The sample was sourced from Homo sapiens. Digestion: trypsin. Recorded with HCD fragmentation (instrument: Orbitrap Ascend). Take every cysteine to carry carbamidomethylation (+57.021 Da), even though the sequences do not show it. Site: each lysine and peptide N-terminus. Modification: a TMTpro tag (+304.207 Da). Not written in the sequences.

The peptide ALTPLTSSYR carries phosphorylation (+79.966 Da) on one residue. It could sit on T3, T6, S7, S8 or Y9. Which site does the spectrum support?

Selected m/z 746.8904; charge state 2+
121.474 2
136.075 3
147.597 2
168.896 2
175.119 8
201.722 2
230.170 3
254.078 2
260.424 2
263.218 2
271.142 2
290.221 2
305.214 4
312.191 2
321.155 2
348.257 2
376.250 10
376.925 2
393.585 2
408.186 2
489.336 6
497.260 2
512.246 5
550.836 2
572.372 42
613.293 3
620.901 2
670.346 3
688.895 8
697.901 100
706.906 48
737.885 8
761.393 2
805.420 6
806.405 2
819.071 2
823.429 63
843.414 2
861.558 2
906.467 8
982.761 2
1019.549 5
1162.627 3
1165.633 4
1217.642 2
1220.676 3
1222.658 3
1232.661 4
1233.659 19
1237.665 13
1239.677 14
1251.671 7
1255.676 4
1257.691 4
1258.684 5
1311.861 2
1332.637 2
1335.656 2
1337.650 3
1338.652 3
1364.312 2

Site = T3; peptide = ALT(ph)PLTSSYR. T3, not T6, is consistent with y5 at 613.293, b3 at 670.346 and y7 at 823.429. Modification at T3 explains y4 at 512.246, y5 at 613.293 and y7 at 823.429; modification at S7 does not. For y4 at 512.246, y5 at 613.293 and y7 at 823.429, T3 gives a match and placement on S8 gives none.

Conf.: very strong, 99%
Marked peaks: 697.901 p-H3PO4++, 823.429 y7, 572.372 b3-H3PO4, 376.250 b1, 737.885 p-H2O++, 906.467 y8-H3PO4, 175.119 y1, 805.420 y7-H2O, 489.336 b2, 512.246 y4, 1019.549 y9-H3PO4, 305.214 whole tag, 613.293 y5, 136.075 Y immonium, 1220.676 b9-H3PO4, 670.346 b3, 348.257 a1, 806.405 y7-NH3, 321.155 y2-NH3, 312.191 internal-PLT, 408.186 y3-NH3